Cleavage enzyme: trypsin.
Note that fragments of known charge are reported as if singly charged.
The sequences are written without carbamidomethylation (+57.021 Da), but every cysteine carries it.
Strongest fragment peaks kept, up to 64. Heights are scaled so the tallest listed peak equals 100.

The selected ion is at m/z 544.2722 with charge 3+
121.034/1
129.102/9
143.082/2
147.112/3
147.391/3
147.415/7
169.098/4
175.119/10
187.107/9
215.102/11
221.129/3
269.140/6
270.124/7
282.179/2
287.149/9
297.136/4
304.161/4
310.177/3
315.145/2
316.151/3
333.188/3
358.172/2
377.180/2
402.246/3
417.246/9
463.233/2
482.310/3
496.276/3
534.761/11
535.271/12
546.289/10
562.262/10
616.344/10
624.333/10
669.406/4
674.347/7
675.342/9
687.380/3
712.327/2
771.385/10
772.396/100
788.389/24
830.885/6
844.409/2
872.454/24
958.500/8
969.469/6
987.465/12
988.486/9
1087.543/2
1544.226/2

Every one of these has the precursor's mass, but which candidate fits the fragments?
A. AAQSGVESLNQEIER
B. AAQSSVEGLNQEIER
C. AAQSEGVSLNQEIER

B, that is, AAQSSVEGLNQEIER.

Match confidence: 99%
Assignments:
- 175.119: y(1)
- 304.161: y(2)
- 417.246: y(3)
- 546.289: y(4)
- 674.347: y(5)
- 788.389: y(6)
- 958.500: y(8)
- 1087.543: y(9)
- 143.082: b(2)
- 358.172: b(4)
- 535.271: y(9)-18^2+
- 771.385: y(14)-18^2+
- 712.327: b(8)-18
- 316.151: internal SVE